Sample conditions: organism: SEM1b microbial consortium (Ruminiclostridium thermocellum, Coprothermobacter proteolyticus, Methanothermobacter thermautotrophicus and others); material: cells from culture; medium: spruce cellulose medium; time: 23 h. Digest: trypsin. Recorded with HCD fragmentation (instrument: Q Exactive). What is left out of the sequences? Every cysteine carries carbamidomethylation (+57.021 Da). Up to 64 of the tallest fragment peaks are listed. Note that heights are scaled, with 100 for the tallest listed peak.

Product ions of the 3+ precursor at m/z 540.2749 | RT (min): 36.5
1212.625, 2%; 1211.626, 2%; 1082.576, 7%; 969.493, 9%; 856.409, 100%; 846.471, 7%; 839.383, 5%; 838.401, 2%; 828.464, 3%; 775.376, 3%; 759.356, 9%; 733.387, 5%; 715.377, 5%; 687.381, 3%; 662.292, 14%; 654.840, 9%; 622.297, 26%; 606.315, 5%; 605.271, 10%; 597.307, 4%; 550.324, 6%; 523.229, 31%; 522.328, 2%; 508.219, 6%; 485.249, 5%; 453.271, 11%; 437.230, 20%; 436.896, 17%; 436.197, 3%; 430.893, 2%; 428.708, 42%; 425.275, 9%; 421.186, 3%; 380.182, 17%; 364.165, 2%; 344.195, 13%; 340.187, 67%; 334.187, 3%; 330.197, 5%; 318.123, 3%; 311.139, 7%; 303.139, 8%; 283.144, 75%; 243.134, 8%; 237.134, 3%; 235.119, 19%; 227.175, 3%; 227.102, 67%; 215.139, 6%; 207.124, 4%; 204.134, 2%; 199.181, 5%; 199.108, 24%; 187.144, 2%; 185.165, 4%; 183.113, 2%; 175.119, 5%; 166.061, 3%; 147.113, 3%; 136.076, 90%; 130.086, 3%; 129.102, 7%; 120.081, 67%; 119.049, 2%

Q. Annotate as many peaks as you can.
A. y1 +R at 175.12, y3 +TC at 436.20, y4 +S at 523.23, y5 +V at 622.30, y6 +H at 759.36, y6^2 at 380.18, y7 +P at 856.41, y7^2 at 428.71, y8 +L at 969.49, y8^2 at 485.25, y9 +L at 1082.58, y10 +E at 1211.63, y10^2 at 606.32, y11^2 +P at 654.84, y11^3 at 436.90, b2 +FY at 311.14, y2-17 at 318.12, y5-17 at 605.27, y5-17^2 at 303.14, y7-18 at 838.40, y7-17 at 839.38, y10-18^2 at 597.31, a2 at 283.14, internal PE-28 at 199.11, internal LL-28 at 199.18, internal PH-28 at 207.12, internal EL-28 at 215.14, internal PE at 227.10, internal LL at 227.18, internal PH at 235.12, internal HV at 237.13, internal EL at 243.13, internal PHV at 334.19, internal PEL at 340.19, internal PELL at 453.27, internal PELLP at 550.32, internal PELLPH at 687.38, immonium F at 120.08, immonium Y at 136.08, y11^3 M+1 at 437.23, y10 M+1 at 1212.63

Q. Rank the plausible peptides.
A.
- FYPELLPHVSTCR	secure, 99%